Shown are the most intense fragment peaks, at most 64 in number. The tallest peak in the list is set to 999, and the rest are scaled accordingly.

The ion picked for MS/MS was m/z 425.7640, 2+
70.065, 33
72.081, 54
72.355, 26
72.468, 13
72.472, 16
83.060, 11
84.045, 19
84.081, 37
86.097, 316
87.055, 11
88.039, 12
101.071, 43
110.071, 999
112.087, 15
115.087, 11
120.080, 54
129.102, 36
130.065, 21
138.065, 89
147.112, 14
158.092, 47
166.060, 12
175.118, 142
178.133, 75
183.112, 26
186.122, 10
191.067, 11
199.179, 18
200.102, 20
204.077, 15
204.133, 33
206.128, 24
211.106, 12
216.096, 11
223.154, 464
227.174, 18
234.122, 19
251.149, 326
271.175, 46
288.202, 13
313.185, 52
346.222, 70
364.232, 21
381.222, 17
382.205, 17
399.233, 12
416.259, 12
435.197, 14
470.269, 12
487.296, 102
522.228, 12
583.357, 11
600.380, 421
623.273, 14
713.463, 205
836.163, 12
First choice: HLIAQLR
How sure: 99%
Formula: C38H67N13O9
Mass error: -5.9 ppm
Share of listed intensity explained: 81%
Cleavages seen: 6 of 6
Source protein: HTH cro/C1-type domain-containing protein (NITMOv2_1394, A0A0K2GA19)
Observed mass: 849.513 Da
Marked peaks:
ion	m/z
y1	175.118
y2	288.202
y3	416.259
y4	487.296
y5	600.380
y6	713.463
b2	251.149
b3	364.232
y1-NH3	158.092
y2-NH3	271.175
y3-NH3	399.233
y4-NH3	470.269
y5-NH3	583.357
b3-H2O	346.222
a2	223.154
int(LI-CO)	199.179
int(AQ)	200.102
int(LI)	227.174
int(IAQ)	313.185
immonium Q-NH3	84.045
immonium L/I	86.097
immonium Q	101.071
immonium H	110.071
immonium R-NH3	112.087

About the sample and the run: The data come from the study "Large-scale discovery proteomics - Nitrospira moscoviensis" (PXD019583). Source organism: Nitrospira moscoviensis. Sample details: run type: fraction series; strain: M-1; genome: NZ_CP011801.1; material: cells; medium: NOB mineral salts medium with nitrite; setting: membrane bioreactor, steady state; extract: soluble protein fraction, high pH reversed-phase fractionated; fraction: high pH fraction 5. The enzyme used for digestion was trypsin. Mass spectrometer used: Q Exactive.